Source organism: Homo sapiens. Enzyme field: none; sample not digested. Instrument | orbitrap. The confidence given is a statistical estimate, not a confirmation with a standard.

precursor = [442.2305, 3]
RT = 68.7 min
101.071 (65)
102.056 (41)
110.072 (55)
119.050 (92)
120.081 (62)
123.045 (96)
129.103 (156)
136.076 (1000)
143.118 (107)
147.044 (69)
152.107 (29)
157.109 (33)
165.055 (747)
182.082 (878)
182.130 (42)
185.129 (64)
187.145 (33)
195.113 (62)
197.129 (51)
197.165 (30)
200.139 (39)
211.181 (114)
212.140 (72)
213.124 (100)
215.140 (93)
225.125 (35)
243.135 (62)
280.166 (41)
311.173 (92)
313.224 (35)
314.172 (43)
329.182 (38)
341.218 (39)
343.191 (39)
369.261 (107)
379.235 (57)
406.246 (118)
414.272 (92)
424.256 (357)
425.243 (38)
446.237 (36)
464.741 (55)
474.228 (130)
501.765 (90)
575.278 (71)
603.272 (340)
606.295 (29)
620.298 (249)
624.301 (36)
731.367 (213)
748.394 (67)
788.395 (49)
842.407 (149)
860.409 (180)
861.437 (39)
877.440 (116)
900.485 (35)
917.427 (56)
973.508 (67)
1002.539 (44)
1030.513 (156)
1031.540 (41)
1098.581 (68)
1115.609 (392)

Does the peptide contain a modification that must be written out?
Modifications to report: none.

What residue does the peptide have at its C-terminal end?
Y = tyrosine.

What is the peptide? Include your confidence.
RWMEKELGLY (99%)

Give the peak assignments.
136.076: imm. Y
182.082: y1
603.272: b4
731.367: b5
860.409: b6
1030.513: b8
842.407: b6-H2O
474.228: b3
575.278: a4
102.056: imm. E
343.191: b2
446.237: a3

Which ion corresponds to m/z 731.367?
m/z 731.367 = b5; the first 5 residues (RWMEK), charge 1+.

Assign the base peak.
Peak m/z 136.076 -> imm. Y: the immonium ion of tyrosine.

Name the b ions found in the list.
b2, b3, b4, b5, b6 and b8.